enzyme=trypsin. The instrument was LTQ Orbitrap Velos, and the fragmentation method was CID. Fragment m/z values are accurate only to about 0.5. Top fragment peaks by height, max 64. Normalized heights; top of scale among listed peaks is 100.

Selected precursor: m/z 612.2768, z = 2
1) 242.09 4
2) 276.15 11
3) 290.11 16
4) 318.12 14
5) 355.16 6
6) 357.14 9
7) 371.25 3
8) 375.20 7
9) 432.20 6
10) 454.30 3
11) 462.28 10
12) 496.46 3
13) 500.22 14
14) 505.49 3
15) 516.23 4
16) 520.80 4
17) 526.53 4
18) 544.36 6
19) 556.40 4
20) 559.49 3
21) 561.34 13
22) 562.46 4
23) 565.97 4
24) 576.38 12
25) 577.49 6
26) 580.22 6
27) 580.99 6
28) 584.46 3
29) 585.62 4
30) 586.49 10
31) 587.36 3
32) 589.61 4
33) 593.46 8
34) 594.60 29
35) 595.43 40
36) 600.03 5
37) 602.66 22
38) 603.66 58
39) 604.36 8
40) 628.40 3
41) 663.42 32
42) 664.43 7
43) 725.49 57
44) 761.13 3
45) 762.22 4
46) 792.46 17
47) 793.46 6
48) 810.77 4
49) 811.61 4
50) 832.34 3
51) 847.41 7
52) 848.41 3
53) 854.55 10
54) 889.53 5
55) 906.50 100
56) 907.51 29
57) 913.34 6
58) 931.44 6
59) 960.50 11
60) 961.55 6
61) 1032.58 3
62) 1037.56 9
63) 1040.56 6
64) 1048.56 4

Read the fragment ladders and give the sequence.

The 2+ precursor ion, m/z 612.2768, has neutral mass 1222.539 Da.

The y ladder begins at 19.018 (water plus a proton) and is read from the C-terminus:
y2 276.15: +257.13 = maybe A + W, or E + K/Q, or R + T; order not shown
y3 375.20: +99.05 = V
y4 462.28: +87.08 = S
y5 576.38: +114.10 = N
y6 663.42: +87.04 = S
y7 792.46: +129.04 = E
y8 906.50: +114.04 = N
y9 1037.56: +131.06 = M
Remaining mass between the last y ion and MH+: 185.99 = W

The b-ion series, read from the N-terminus, with a start of 1.007 (one proton):
b2 318.12: +317.11 = maybe M + W; order not shown
b3 432.20: +114.08 = N
b4 561.34: +129.14 = E

What the steps support is WMNESNSV(257.13 Da); they leave the rest open.

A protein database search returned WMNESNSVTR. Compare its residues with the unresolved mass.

TR weighs 257.149, for the gap of 257.13.
Calculated mass 1222.540 Da; observed 1222.539 Da.

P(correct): 99%
Peaks accounted for: y2 at 276.15, a2 at 290.11, b2 at 318.12, y3 at 375.20, b3 at 432.20, y4 at 462.28, b4-NH3 at 544.36, b4 at 561.34, b4+i at 562.46, y5 at 576.38, y5+i at 577.49, p-H2O^2 at 603.66, y6 at 663.42, y6+i at 664.43, y7 at 792.46, y7+i at 793.46, b7-NH3 at 832.34, y8-NH3 at 889.53, y8 at 906.50, y8+i at 907.51, b8-NH3 at 931.44, y9 at 1037.56